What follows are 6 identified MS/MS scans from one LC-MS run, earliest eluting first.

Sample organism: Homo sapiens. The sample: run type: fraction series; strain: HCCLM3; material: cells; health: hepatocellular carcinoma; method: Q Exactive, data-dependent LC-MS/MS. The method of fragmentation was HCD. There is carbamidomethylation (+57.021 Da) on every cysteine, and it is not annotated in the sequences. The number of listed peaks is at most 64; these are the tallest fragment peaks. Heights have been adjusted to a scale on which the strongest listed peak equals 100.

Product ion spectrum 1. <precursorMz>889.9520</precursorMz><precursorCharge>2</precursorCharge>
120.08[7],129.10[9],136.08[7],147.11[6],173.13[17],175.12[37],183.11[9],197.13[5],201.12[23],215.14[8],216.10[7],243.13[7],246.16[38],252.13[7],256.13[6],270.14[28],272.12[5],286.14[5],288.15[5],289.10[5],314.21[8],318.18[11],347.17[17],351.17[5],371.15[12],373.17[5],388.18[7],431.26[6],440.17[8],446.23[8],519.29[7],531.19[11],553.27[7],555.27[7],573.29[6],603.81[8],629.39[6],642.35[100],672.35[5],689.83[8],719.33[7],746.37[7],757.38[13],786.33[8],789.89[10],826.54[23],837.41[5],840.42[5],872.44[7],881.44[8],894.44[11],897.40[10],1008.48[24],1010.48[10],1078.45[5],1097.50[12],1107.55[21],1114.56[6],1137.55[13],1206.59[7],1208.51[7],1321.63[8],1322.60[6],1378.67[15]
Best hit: VTSIGDVVNHDPVVGDR 0.99
Bonds covered: 13 of 16
Explained peaks:
642.35: y6
175.12: y1
270.14: b3-H2O
1008.48: y9
201.12: b2
1107.55: y10
173.13: a2
347.17: y3
1378.67: y13
1137.55: b11
757.38: y7
894.44: y8
789.89: y15++
183.11: b2-H2O
881.44: parent-NH3++
446.23: y4
689.83: y13++
603.81: y11++
555.27: b6-H2O
746.37: y14++
573.29: b6
373.17: int(SIGD)
197.13: int(PV)
840.42: y16++
272.12: int(GDV)
286.14: int(IGD)
288.15: b3
672.35: b7

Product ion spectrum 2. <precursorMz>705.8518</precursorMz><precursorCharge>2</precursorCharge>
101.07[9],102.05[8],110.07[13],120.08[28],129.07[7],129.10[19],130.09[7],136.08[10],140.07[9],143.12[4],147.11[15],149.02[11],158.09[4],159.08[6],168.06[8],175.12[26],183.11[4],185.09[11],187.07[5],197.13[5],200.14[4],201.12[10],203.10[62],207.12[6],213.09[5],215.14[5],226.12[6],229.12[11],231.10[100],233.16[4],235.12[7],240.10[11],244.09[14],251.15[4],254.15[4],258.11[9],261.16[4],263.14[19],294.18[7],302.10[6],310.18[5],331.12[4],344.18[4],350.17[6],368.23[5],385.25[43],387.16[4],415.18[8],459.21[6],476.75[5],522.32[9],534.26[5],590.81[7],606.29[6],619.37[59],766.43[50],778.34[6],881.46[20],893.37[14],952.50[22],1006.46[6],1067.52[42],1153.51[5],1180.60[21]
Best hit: TEIDADFPHPLR 0.99
Bonds covered: 9 of 11
Explained peaks:
231.10: b2
203.10: a2
619.37: y5
766.43: y6
385.25: y3
1067.52: y9
120.08: immonium F
175.12: y1
952.50: y8
1180.60: y10
881.46: y7
110.07: immonium H
229.12: int(ID)
201.12: int(ID-CO)
522.32: y4
415.18: int(IDAD)
102.05: immonium E
235.12: int(PH)
590.81: y10++
207.12: int(PH-CO)
459.21: b4
159.08: int(DA-CO)
302.10: int(DAD)
368.23: y3-NH3
213.09: b2-H2O
476.75: y8++
187.07: int(DA)
534.26: y9++
344.18: b3
158.09: y1-NH3

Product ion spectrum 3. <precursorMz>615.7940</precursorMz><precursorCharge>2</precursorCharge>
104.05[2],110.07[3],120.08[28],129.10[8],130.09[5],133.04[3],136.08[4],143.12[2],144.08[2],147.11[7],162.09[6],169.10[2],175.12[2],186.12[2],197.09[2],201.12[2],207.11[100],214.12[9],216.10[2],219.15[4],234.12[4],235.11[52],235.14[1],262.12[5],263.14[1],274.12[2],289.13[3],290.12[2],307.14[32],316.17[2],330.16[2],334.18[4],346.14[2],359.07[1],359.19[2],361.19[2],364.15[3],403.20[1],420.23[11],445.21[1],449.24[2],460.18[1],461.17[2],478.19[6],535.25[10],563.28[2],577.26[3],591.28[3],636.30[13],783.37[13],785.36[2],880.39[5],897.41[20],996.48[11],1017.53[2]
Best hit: SFVNFTDICK 0.99
Bonds covered: 8 of 9
Explained peaks:
207.11: a2
235.11: b2
307.14: y2
120.08: immonium F
897.41: y7
783.37: y6
636.30: y5
996.48: y8
420.23: y3
535.25: y4
214.12: int(VN)
129.10: y1-H2O
147.11: y1
478.19: int(NFTD)
130.09: y1-NH3
880.39: y7-NH3
262.12: int(NF)
334.18: b3
234.12: int(NF-CO)
364.15: int(FTD)
133.04: immonium C(cam)
274.12: int(IC)
346.14: int(FTD-H2O)
290.12: y2-NH3
186.12: int(VN-CO)
316.17: b3-H2O
361.19: int(FVN)
330.16: int(TDI)
403.20: y3-NH3

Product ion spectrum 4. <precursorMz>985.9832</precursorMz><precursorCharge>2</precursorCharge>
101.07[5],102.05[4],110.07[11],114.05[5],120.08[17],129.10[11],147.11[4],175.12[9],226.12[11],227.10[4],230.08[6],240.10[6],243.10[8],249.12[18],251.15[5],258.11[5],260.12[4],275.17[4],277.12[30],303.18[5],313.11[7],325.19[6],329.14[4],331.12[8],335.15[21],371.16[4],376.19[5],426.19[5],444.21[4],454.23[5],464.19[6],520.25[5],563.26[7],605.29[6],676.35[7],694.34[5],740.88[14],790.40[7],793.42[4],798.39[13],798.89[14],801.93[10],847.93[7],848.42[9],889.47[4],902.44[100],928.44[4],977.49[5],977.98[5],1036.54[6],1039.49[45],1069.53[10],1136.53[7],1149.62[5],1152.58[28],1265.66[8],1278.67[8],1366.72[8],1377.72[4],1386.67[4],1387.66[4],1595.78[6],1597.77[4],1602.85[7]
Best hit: FEVN(+0.98)NTILHPEIVECR 0.90; alternatively FEVNN(+0.98)TILHPEIVECR 0.10
Bonds covered: 13 of 15
Explained peaks, assuming the first:
902.44: y7
1039.49: y8
277.12: b2
1152.58: y9
335.15: y2
249.12: a2
120.08: immonium F
798.89: y13++ isotope
740.88: y12++
798.39: y13++
110.07: immonium H
1069.53: b9
848.42: y14++ isotope
175.12: y1
1265.66: y10
331.12: int(N(+0.98)NT)
1366.72: y11
847.93: y14++
676.35: y5
563.26: y4
313.11: int(N(+0.98)NT-H2O)
1595.78: y13
464.19: y3
230.08: int(N(+0.98)N)
520.25: y8++
376.19: b3
251.15: int(LH)
102.05: immonium E
329.14: int(VN(+0.98)N)
444.21: int(N(+0.98)NTI)
227.10: int(PE)

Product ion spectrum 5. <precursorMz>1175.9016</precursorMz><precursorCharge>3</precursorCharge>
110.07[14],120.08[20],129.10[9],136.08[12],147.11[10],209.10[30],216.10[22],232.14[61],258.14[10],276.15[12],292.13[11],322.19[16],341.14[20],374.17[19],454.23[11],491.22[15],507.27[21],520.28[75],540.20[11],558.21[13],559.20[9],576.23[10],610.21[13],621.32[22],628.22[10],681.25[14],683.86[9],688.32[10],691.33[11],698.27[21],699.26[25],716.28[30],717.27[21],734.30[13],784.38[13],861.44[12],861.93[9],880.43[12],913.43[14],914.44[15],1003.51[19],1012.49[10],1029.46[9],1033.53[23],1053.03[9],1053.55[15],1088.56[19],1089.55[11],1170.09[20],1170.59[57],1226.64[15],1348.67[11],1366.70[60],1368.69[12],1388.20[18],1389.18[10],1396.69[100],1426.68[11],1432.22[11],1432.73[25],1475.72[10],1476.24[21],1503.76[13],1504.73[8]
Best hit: SN(+0.98)GTNTSAPQDIYAVNGIAFHPVHGTLATVGSDGR 0.85
Bonds covered: 17 of 34
Explained peaks:
1396.69: y27++
232.14: y2
1366.70: y14
1170.59: y12
716.28: b8-H2O
1432.73: y28++ isotope
1033.53: y11
216.10: int(TN)
717.27: b8-NH3
341.14: int(PQD)
120.08: immonium F
1170.09: y23++
1003.51: y20++
1088.56: y22++
1388.20: y27-NH3++
491.22: y5
1226.64: y24++
110.07: immonium H
558.21: b6-H2O
734.30: b8
1503.76: y15
861.44: y17++
136.08: immonium Y
1432.22: y28++
1089.55: y32+++
1348.67: y14-H2O
454.23: int(PQDI)
691.33: y7
258.14: int(TVG)
1475.72: y29++
576.23: b6
688.32: int(PQDIYA)
1053.03: y21++
683.86: y14++
559.20: b6-NH3

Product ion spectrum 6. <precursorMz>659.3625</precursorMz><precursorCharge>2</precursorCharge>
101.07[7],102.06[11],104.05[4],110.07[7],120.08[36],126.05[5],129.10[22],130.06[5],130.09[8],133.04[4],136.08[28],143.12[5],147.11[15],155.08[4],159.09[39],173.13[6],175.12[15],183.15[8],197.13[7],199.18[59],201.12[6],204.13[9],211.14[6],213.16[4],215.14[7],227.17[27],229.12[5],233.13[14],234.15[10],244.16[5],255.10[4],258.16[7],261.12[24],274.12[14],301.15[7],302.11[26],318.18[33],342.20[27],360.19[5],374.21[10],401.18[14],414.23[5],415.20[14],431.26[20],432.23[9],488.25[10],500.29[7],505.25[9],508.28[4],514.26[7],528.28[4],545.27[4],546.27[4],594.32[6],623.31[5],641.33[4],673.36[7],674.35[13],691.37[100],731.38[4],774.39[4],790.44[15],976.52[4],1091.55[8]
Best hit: ILDWVPYINGK 0.99
Bonds covered: 9 of 10
Explained peaks:
691.37: y6
199.18: a2
159.09: immonium W
318.18: y3
136.08: immonium Y
342.20: b3
227.17: b2
302.11: int(DW)
261.12: int(PY)
129.10: y1-H2O
431.26: y4
790.44: y7
147.11: y1
401.18: int(DWV)
415.20: int(LDW)
274.12: int(DW-CO)
233.13: int(PY-CO)
674.35: y6-NH3
374.21: int(PYI)
488.25: int(PYIN)
204.13: y2
1091.55: y9
130.09: y1-NH3
197.13: int(VP)
301.15: y3-NH3
514.26: int(LDWV)
201.12: int(LD-CO)
594.32: y5
229.12: int(LD)
414.23: y4-NH3
528.28: b4
546.27: y9++
545.27: int(PYING)
976.52: y8